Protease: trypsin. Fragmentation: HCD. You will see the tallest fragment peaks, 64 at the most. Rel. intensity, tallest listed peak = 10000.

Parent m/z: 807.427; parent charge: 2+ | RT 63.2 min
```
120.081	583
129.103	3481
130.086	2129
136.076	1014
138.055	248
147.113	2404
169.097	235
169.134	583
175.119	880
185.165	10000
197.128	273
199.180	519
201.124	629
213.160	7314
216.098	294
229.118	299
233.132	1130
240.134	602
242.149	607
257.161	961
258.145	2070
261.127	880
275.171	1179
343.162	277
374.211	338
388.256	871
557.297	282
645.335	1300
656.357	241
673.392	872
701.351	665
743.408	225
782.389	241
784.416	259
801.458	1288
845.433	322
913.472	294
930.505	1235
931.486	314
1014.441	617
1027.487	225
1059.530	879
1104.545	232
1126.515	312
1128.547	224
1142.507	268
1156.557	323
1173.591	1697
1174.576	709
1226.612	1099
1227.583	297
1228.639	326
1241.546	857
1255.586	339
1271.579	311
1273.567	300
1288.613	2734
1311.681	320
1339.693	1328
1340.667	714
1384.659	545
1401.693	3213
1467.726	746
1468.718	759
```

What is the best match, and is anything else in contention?
* VILDNEEQRELQK - firm

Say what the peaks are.
129.103 → y1-H2O
130.086 → y1-NH3
147.113 → y1
185.165 → a2
201.124 → internal LD-CO
213.160 → b2
229.118 → internal LD
242.149 → internal LQ
257.161 → y2-H2O
258.145 → y2-NH3
275.171 → y2
343.162 → internal LDN
388.256 → y3
673.392 → y5
701.351 → y11²⁺
801.458 → y6
913.472 → y7-NH3
930.505 → y7
1059.530 → y8
1156.557 → y9-NH3
1173.591 → y9
1226.612 → b10
1271.579 → y10-NH3
1288.613 → y10
1339.693 → b11
1384.659 → y11-NH3
1401.693 → y11
1467.726 → b12
1468.718 → b12 13C

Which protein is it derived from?
E3 ubiquitin-protein ligase TRIM22 (TRIM22, Q8IYM9), residues 192 to 204.